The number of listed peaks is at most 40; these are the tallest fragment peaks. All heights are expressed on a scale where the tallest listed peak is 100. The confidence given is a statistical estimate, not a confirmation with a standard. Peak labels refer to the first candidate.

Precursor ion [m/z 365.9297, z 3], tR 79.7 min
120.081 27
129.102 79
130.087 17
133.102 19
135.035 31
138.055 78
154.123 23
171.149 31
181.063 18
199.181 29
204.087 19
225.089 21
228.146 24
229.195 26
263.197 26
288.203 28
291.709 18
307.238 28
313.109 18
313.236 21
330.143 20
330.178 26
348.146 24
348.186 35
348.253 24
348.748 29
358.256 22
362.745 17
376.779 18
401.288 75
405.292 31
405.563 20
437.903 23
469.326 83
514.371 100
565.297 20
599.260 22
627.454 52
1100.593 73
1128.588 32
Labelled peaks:
* 288.203 = y2
* 401.288 = y3
* 514.371 = y4
* 627.454 = y5
* 228.146 = b2
* 469.326 = b4
* 291.709 = b5^2
* 348.253 = b6^2
* 313.236 = a3
What it could be:
#1 RALKLIIRL 0.99
Modified residues: none
Molecular formula: C51H98N16O10
Matched intensity: 32%
Cleavages seen: 5 of 8
Protein match: Reticulon-3 (RTN3, O95197)
Protein positions: 940-948
Protein's organism: Homo sapiens
Precursor neutral mass: 1094.767 Da
Order not fixed by the main ion series: R1-A2, L3-K4, R8-L9

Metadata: Taxon: Homo sapiens. Sample conditions: material: primary tumor tissue (colon); clinical group: colorectal adenocarcinoma; extract: HLA class I peptides (W6/32 immunoprecipitation). Protease digestion: not performed. The peptides were measured on Orbitrap Ascend.